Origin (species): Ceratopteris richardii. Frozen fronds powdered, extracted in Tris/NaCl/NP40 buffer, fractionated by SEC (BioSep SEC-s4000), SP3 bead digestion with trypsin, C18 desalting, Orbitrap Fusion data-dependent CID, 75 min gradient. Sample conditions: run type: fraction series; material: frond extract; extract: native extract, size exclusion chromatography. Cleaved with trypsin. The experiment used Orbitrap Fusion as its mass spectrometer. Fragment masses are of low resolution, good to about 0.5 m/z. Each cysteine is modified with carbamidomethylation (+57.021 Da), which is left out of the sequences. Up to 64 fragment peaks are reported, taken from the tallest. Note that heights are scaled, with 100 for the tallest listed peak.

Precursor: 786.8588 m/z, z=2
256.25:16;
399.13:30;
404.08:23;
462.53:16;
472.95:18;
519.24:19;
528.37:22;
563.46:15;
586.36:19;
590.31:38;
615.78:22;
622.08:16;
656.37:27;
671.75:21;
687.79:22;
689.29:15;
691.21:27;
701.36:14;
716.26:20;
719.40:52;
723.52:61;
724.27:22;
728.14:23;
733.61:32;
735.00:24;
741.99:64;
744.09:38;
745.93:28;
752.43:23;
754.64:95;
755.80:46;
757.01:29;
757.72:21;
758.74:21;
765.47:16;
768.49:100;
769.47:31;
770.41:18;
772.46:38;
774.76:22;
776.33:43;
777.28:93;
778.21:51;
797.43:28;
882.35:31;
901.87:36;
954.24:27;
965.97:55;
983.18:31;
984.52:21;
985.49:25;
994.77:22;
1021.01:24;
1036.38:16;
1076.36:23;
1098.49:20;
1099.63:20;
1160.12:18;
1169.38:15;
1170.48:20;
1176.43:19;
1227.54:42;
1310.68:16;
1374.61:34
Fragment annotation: y7 = 719.40 | y11 = 1227.54 | b5 = 590.31 | y12 = 1374.61 | y8 = 882.35 | y9 = 983.18 | b6 = 691.21 | y4 = 404.08 | y12++ = 687.79 | y10 = 1098.49 | y5 = 519.24 | b9-H2O = 1036.38 | b10 = 1169.38 | y7-H2O = 701.36
Rank 1: PTM[Oxidation]EDTYSIDVASK
Chance of being right: 99%
Modified residues: oxidation on M3 | Chemical formula: C66H105N15O27S | Precursor mass error: +0.3 ppm | Bond coverage: 8 of 13 | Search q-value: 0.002 | Protein match: protein-serine/threonine phosphatase (KP509_12G034500, A0A8T2TR18) | Protein's organism: Ceratopteris richardii | Measured neutral mass: 1571.703 Da | Order not shown by the fragments: P1-T2, S8-I9, V11-K14